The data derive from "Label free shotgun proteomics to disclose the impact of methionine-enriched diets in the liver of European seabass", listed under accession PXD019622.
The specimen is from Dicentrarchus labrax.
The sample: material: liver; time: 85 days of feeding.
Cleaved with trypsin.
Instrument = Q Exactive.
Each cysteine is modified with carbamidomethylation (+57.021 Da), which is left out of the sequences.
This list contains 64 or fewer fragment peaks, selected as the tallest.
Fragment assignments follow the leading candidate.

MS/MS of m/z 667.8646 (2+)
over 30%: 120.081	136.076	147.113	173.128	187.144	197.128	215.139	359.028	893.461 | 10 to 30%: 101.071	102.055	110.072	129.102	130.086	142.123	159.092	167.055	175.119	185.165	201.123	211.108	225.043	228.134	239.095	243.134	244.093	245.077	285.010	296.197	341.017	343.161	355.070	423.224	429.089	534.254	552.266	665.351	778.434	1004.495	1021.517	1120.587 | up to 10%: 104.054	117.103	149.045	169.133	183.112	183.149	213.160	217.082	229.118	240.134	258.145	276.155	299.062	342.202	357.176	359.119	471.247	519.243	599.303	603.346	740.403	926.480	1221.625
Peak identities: 147.113: y1 +K, 276.155: y2 +E, 423.224: y3 +F, 552.266: y4 +E, 665.351: y5 +L, 778.434: y6 +I, 893.461: y7 +D, 1021.517: y8 +Q, 1120.587: y9 +V, 1221.625: y10 +T, 215.139: b2 +IT, 129.102: y1-H2O, 130.086: y1-NH3, 258.145: y2-H2O, 534.254: y4-H2O, 1004.495: y8-NH3, 197.128: b2-H2O, 296.197: b3-H2O, 187.144: a2, 342.202: internal DIL, 343.161: internal VQD, 357.176: internal QDI, 471.247: internal DILE, 519.243: internal LEFE, 101.071: imm. Q, 102.055: imm. E, 120.081: imm. F
Ranked matches:
#1 ITVQDILEFEK	0.99
Modifications: none | Calculated mass: 1333.7129 Da | Share of listed intensity explained: 48% | Backbone bonds with an ion: 10 of 10 | Species: Dicentrarchus labrax | Order not fixed by the main ion series: none